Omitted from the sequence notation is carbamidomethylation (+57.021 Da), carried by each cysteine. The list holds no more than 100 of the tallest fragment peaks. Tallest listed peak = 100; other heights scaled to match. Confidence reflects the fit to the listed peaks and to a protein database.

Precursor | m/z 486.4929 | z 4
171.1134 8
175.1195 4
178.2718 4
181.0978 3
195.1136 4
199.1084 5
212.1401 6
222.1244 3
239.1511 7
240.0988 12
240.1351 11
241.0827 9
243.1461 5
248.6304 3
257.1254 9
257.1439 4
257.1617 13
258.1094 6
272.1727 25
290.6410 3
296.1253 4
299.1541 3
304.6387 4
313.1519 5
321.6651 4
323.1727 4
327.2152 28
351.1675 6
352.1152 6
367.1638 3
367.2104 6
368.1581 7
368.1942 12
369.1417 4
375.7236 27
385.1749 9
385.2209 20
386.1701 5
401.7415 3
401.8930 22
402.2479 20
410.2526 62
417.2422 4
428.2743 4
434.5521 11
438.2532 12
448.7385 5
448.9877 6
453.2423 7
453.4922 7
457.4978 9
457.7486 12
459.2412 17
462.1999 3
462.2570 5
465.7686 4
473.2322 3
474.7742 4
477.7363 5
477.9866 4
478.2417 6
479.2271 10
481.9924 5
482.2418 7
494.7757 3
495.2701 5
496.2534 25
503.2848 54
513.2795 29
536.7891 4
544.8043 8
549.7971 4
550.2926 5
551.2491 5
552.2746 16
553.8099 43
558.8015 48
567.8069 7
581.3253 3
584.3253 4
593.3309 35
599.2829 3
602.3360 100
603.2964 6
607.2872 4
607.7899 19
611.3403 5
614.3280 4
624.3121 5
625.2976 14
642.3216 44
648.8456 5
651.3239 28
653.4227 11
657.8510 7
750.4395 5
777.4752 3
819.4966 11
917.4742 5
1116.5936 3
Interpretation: KQQQEPTGEPS[Phospho]PKRPR (prob. 99%)
Modifications: phosphorylation on S11
Molecular formula: C78H132N27O29P
Matched intensity: 62%
Peak assignments: {"internal PT-CO": 171.11, "y1": 175.12, "internal PT-H2O": 181.10, "internal PT": 199.11, "b2-H2O": 239.15, "internal QE-H2O": 240.10, "b2-NH3": 240.14, "b4-NH3²⁺": 248.63, "internal QQ": 257.13, "b4²⁺": 257.14, "b2": 257.16, "internal QE": 258.11, "y2": 272.17, "b5-NH3²⁺": 313.15, "b5²⁺": 321.67, "y5²⁺": 327.22, "b3-H2O": 367.21, "internal QQE-H2O": 368.16, "b3-NH3": 368.19, "internal EPTG": 385.17, "b3": 385.22, "internal QQE": 386.17, "y7-H3PO4²⁺": 410.25, "y3": 428.27, "y11³⁺": 434.55, "y7²⁺": 459.24, "y8-H3PO4²⁺": 474.77, "precursor-H2O⁴⁺": 481.99, "precursor-NH3⁴⁺": 482.24, "b4-H2O": 495.27, "b4-NH3": 496.25, "y9-H3PO4²⁺": 503.28, "b4": 513.28, "y9²⁺": 552.27, "y10-H3PO4²⁺": 553.81, "y11-H3PO4²⁺": 602.34, "a5": 614.33, "b5-H2O": 624.31, "b5-NH3": 625.30, "b5": 642.32, "y11²⁺": 651.32, "y5": 653.42, "y7-H3PO4": 819.50, "y7": 917.47}

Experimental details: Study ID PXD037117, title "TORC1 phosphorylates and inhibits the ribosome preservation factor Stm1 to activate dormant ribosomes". The study's record names Saccharomyces cerevisiae and Homo sapiens. Measurements were performed with Orbitrap Fusion Lumos as the instrument.